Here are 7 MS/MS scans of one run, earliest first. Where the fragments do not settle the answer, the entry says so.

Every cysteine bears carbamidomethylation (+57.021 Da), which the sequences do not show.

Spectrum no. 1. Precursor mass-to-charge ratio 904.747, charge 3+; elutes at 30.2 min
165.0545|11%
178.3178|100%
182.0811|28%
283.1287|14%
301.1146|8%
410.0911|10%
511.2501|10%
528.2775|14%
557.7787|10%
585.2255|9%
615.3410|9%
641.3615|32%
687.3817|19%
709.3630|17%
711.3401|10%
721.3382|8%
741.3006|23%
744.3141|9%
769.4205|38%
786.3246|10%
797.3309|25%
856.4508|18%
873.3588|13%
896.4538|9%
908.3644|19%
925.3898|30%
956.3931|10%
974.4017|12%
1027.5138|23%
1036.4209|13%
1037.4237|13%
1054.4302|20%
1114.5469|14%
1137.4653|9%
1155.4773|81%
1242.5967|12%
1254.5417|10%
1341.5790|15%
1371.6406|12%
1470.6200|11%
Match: KVDNALQSGNSQESVTEQD(-h2o)SKDSTY
Posterior probability: 0.25
Alternatives: KVDNALQSGNSQESVTEQDSKD(-h2o)STY (confidence 0.25); KVDNALQSGNSQESVTEQDS(-h2o)KDSTY (confidence 0.20); KVDNALQSGNSQESVTEQDSKDS(-h2o)TY (confidence 0.20)
Annotated peaks (best match): y1 182.0811 | y2 283.1287 | int. DNA 301.1146 | b5-NH3 511.2501 | b5 528.2775 | b11^2 557.7787 | b6 641.3615 | b7 769.4205 | y7 797.3309 | b8 856.4508 | b9-NH3 896.4538 | y8-NH3 908.3644 | y8 925.3898 | b10 1027.5138 | y9 1054.4302 | b11 1114.5469 | y10-H2O 1137.4653 | y10 1155.4773 | b12 1242.5967 | y11 1254.5417 | y12 1341.5790 | b13 1371.6406 | y13 1470.6200

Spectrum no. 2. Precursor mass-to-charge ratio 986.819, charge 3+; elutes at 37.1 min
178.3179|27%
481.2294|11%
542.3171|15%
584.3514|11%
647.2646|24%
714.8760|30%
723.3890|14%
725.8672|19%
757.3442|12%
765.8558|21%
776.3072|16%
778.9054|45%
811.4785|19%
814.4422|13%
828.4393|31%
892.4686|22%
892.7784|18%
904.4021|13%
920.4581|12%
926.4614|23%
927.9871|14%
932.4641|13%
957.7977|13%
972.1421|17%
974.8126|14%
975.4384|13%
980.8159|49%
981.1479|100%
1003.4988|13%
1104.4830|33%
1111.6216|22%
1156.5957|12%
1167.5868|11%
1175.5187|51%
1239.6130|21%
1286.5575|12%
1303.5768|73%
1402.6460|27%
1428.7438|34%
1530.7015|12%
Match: LREGKQVGSGVTTDQVQAEAKESGPTTY, carrying a sodium ion in place of a proton (+21.982 Da) at an undetermined site
Posterior probability: 0.40
Annotated peaks: y4 481.2294 | b5 584.3514 | b14^2 714.8760 | y14-NH3^2 757.3442 | y14^2 765.8558 | y7 776.3072 | b15^2 778.9054 | b7 811.4785 | b16^2 828.4393 | b17^2 892.4686 | y8 904.4021 | b18^2 927.9871 | y9 975.4384 | precursor-H2O^3 980.8159 | precursor-NH3^3 981.1479 | y10 1104.4830 | b11 1111.6216 | b22^2 1167.5868 | y11 1175.5187 | b24^2 1239.6130 | y12-NH3 1286.5575 | y12 1303.5768 | y13 1402.6460 | b14 1428.7438 | y14 1530.7015

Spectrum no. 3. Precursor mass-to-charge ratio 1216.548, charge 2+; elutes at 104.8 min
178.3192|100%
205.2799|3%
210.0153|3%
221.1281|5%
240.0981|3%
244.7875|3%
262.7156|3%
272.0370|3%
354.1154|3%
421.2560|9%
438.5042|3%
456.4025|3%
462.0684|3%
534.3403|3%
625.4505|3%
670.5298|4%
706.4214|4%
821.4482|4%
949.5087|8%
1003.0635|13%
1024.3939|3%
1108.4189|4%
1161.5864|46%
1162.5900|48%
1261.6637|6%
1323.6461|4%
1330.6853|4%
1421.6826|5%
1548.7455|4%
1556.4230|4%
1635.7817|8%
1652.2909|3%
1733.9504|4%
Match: TFQQN(deam)ASSM(ox)CVPDQDTAIRVF
Posterior probability: 0.25
Alternatives: TFQQNASSM(ox)CVPDQ(deam)DTAIRVF (confidence 0.15); TFQQ(deam)NASSM(ox)CVPDQDTAIRVF (confidence 0.10); TFQ(deam)QNASSM(ox)CVPDQDTAIRVF (confidence 0.10)
Annotated peaks (best match): a2 221.1281 | y3 421.2560 | y4 534.3403 | y6 706.4214 | y7 821.4482 | y8 949.5087 | y10 1161.5864 | y10 M+1 1162.5900

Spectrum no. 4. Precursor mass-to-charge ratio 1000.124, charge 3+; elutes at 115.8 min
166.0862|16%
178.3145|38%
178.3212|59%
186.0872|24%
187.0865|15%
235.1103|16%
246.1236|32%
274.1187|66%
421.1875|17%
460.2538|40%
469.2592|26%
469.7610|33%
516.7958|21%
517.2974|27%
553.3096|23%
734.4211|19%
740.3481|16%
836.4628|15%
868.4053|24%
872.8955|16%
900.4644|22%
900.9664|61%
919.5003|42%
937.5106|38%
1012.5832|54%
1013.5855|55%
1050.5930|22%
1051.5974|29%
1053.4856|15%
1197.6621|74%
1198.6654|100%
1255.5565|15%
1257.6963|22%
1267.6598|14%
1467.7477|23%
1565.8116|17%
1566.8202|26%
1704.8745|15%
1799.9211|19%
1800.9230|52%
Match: SWFVDDVEVHTAQTQPREEQFN(deam)STF
Posterior probability: 0.35
Alternatives: SWFVDDVEVHTAQTQPREEQ(deam)FNSTF (confidence 0.20)
Annotated peaks (best match): y1 166.0862 | a2 246.1236 | b2 274.1187 | b3 421.1875 | y10 1255.5565

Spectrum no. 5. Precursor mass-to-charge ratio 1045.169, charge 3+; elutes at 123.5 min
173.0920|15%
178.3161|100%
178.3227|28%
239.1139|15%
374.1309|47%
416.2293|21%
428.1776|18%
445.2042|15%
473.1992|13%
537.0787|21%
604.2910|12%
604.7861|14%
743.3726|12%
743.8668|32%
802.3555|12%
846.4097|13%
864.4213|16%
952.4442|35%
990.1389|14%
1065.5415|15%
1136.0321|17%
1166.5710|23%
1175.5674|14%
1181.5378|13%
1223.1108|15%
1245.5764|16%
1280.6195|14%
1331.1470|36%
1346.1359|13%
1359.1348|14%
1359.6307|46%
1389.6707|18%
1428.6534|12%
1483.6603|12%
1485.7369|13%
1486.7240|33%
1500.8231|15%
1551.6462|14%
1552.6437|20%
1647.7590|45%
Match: SGNDVTDISDDRFPKPPEIAN(deam)GYVEHLF
Posterior probability: 0.85
Annotated peaks: b4 374.1309 | y3 416.2293 | a5 445.2042 | b5 473.1992 | y13^2 743.8668 | b8 802.3555 | y7-H2O 846.4097 | y7 864.4213 | y18^2 1065.5415 | y20^2 1166.5710 | y21^2 1223.1108 | b23^2 1245.5764 | y22^2 1280.6195 | y23^2 1331.1470 | b25^2 1359.6307 | y12 1389.6707 | y13 1486.7240 | b15 1647.7590

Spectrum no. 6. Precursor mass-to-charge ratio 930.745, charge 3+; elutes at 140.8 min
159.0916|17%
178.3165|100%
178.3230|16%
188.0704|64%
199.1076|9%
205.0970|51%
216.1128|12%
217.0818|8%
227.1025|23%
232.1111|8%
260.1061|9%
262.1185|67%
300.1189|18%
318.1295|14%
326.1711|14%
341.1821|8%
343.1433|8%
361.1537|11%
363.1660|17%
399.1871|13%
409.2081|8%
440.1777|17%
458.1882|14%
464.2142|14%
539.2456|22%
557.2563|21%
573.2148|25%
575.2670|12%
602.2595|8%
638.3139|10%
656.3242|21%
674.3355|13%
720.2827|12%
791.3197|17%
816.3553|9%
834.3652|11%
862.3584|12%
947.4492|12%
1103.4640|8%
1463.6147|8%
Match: SQ(deam)TVSAVCLPSASDDFAAGTTCVTTGW
Posterior probability: 0.85
Annotated peaks: immonium W 159.0916 | y1 205.0970 | b2 217.0818 | int. VC-CO 232.1111 | int. VC 260.1061 | y2 262.1185 | b3-H2O 300.1189 | b3 318.1295 | int. TCV-H2O 343.1433 | int. TCV 361.1537 | y3 363.1660 | b4-H2O 399.1871 | int. PSASD 458.1882 | y4 464.2142 | b6-H2O 557.2563 | int. PSASDD 573.2148 | b6 575.2670 | b7-H2O 656.3242 | b7 674.3355 | b8-H2O 816.3553 | b8 834.3652 | b9 947.4492

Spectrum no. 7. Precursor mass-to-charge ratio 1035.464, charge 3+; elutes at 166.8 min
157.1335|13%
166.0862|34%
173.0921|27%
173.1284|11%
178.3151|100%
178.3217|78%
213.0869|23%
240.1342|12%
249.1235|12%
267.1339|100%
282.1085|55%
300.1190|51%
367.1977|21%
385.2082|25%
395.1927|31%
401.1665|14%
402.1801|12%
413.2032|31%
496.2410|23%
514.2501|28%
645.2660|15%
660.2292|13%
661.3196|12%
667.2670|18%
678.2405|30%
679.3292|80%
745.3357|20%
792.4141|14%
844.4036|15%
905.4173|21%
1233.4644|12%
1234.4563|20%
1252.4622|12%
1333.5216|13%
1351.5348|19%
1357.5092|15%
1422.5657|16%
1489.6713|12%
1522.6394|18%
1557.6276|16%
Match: VSCEN(deam)SPSDTSSVAVGCLAQDFLPDSITF
Posterior probability: 0.80
Annotated peaks: y1 166.0862 | y2-H2O 249.1235 | y2 267.1339 | int. N(deam)SP-H2O 282.1085 | int. N(deam)SP 300.1190 | int. PSDT 401.1665 | int. GCLA 402.1801 | int. LPDS 413.2032 | int. PDSIT 514.2501 | b6-H2O 660.2292 | y6-H2O 661.3196 | b6 678.2405 | y6 679.3292 | y7 792.4141 | b12-H2O 1234.4563 | b12 1252.4622 | b13-H2O 1333.5216 | b13 1351.5348 | b14 1422.5657

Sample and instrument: The sample comes from Homo sapiens. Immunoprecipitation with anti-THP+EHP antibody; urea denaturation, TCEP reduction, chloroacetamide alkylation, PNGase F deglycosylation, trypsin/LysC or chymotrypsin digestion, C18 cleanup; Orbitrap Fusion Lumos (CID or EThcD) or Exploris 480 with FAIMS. Conditions of this sample: method: Orbitrap Fusion Lumos, chymotrypsin digest, EThcD. The protease used was chymotrypsin. Fragmentation used: HCD.